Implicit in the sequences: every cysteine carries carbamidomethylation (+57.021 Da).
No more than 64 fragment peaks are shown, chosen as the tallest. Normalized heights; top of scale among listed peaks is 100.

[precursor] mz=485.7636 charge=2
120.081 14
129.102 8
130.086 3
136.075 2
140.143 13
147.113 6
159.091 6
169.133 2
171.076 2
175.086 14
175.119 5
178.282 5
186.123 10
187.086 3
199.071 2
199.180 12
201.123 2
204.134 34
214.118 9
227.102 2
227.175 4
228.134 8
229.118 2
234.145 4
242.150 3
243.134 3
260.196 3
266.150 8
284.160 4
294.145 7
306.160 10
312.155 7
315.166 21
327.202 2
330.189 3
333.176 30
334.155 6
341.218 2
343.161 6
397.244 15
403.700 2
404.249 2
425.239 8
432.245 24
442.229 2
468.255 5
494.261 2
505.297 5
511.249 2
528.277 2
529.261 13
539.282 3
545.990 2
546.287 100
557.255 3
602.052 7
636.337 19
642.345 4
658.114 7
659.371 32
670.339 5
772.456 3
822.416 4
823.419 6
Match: [-17.0265]-QSLLLEER [strong]
Calculated mass: 969.5131 Da
Share of listed intensity explained: 37%
Cleavages seen: 4 of 7
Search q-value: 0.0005
Protein: Ankyrin repeat domain-containing protein 26 (ANKRD26, Q9UPS8)
Residues: 1185-1192
Residues the ladder does not order: Q1-S2, L5-E7
Peak identities: 175.119 y1 +R, 546.287 y4 +LEE, 659.371 y5 +L, 330.189 y5++, 772.456 y6 +L, 199.071 b2 +[-17.0265]-QS, 312.155 b3 +L, 425.239 b4 +L, 528.277 y4-H2O, 529.261 y4-NH3, 642.345 y5-NH3, 294.145 b3-H2O, 171.076 a2, 284.160 a3, 397.244 a4

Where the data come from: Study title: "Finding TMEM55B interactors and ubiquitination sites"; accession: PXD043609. Sample source (organism): Homo sapiens. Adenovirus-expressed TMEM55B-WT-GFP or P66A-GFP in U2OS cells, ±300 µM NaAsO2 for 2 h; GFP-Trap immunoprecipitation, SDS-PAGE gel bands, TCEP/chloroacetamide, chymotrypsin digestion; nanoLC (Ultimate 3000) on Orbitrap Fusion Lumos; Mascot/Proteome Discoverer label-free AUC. Recorded for this sample: strain: U2OS; material: cells; genotype: overexpression of TMEM55B-GFP; extract: GFP immunoprecipitation, gel bands. Acquisition: HCD on Orbitrap Fusion Lumos.